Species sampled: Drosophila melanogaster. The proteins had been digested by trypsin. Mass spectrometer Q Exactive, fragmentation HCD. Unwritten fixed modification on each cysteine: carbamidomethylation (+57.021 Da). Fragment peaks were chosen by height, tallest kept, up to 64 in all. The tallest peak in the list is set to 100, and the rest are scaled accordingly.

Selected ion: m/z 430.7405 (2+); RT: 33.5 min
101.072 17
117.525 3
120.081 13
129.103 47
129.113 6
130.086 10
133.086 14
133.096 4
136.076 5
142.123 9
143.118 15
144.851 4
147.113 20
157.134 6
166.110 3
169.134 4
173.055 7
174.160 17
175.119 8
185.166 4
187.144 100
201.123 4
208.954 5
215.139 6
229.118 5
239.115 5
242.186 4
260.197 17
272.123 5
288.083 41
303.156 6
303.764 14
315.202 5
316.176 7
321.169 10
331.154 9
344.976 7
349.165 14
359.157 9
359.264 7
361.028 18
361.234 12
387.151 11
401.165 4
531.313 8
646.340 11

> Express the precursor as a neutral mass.
859.466 Da [(m/z − 1.00728) × 2].

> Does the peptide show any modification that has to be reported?
The answer is no.

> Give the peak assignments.
147.113 = y1+; 260.197 = y2+; 359.264 = y3+; 531.313 = y5+; 646.340 = y6+; 215.139 = b2+; 129.103 = y1-H2O+; 130.086 = y1-NH3+; 242.186 = y2-H2O+; 187.144 = a2+; 272.123 = internal GDV; 288.083 = internal DGD; 387.151 = internal DGDV; 401.165 = internal IDGD

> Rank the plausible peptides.
TIDGDVLK [99%]

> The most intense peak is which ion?
Assignment for m/z 187.144: a2+, i.e. the first 2 residues (TI), charge 1+, minus CO.